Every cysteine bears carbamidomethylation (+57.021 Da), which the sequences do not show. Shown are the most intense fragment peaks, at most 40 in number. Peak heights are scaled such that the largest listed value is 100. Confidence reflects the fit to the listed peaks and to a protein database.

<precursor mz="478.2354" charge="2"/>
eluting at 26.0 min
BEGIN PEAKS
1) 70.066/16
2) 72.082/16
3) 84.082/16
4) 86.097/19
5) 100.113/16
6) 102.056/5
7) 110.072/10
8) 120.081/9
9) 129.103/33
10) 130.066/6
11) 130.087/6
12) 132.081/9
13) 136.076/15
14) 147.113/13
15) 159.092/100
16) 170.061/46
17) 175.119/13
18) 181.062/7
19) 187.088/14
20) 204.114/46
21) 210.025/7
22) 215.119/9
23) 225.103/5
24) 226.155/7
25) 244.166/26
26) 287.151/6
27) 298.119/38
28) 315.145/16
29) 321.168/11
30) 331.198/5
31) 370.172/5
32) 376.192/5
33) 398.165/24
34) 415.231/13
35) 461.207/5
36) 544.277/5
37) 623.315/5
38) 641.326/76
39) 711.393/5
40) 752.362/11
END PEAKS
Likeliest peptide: WQPEGNPK (99%)
Error: +0.3 ppm
Intensity explained: 62%
Backbone bonds with an ion: 5 of 7
Protein match: Uncharacterized protein (Esi_0104_0077, D7FH27)
Protein positions: 121-128
Taxon: Ectocarpus siliculosus
Neutral mass: 954.456 Da
Order not fixed by the main ion series: W1-Q2, G5-N6
Peaks accounted for:
70.066	imm P
84.082	imm K-NH3
102.056	imm E
129.103	y1-H2O
130.087	y1-NH3
147.113	y1
159.092	imm W
226.155	y2-H2O
244.166	y2
287.151	a2
298.119	b2-NH3
315.145	b2
321.168	y6^2
376.192	y7-H2O^2
398.165	internal PEGN
415.231	y4
544.277	y5
623.315	y6-H2O
641.326	y6
752.362	y7-NH3

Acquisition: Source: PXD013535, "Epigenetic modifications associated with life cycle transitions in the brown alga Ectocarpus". Material from Ectocarpus siliculosus was analysed. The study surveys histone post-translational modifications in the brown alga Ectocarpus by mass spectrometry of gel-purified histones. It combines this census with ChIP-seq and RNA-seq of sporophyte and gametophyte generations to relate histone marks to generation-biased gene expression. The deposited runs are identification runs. Recorded for this sample: strain: Ec32; material: histones from isolated nuclei; extract: acid-extracted histones, SDS-PAGE gel band, protease digest. Proteolytic enzyme: trypsin. Note that the data were acquired on Q Exactive HF-X with HCD fragmentation.